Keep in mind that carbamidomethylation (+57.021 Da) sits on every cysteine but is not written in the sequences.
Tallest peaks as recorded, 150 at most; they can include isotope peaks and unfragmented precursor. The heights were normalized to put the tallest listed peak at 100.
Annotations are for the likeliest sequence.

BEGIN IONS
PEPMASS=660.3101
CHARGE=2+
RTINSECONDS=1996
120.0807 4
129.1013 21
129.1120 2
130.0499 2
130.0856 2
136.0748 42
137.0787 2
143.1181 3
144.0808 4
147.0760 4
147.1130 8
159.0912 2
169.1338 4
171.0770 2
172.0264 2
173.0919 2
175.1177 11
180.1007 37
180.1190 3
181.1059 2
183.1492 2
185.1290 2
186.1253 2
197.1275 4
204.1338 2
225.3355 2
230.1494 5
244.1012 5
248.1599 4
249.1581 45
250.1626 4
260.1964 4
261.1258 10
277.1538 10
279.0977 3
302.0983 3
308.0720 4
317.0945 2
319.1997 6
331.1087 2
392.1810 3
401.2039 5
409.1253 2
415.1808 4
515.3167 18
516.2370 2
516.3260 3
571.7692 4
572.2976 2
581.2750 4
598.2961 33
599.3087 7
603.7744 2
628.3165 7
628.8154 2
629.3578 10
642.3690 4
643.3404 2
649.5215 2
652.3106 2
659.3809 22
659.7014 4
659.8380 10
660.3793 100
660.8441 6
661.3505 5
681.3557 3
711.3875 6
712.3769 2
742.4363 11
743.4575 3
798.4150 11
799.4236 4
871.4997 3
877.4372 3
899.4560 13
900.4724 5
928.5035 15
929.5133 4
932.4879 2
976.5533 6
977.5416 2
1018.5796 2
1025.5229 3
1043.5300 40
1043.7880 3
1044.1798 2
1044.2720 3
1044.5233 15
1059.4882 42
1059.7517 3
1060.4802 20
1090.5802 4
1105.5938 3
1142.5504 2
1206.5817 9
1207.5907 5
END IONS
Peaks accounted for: immonium R at 129.11, immonium Y at 136.07, immonium Y isotope at 137.08, y_1 at 175.12, b_2-CH4SO at 197.13, b_2 at 261.13, y_9-CH4SO^2+ at 571.77, y_4-NH3 at 581.28, y_4 at 598.30, y_9^2+ at 603.77, y_5 at 711.39, y_6 at 798.42, y_6 isotope at 799.42, y_7 at 899.46, y_8 at 1059.49
First choice: IM[+15.9949]CTSIPYYR
Reliability: 99%
Modifications: oxidation on M2; Monoisotopic mass: 1318.6050 Da; Error: +0.5 ppm; Explained intensity: 24%; Backbone bonds with an ion: 7 of 9; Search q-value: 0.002; From protein: Zinc finger protein ZPR1 homolog (W03F9.1, O16999); Residues the ladder does not order: P7-Y9

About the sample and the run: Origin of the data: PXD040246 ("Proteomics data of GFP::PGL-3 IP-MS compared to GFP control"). The material is from Caenorhabditis elegans. Recorded for this sample: material: embryos; treatment: heat stress (26 °C); extract: GFP-Trap immunoprecipitation. Proteins were subjected to digestion with trypsin. MS instrument: Orbitrap Exploris 480 | fragmentation: HCD.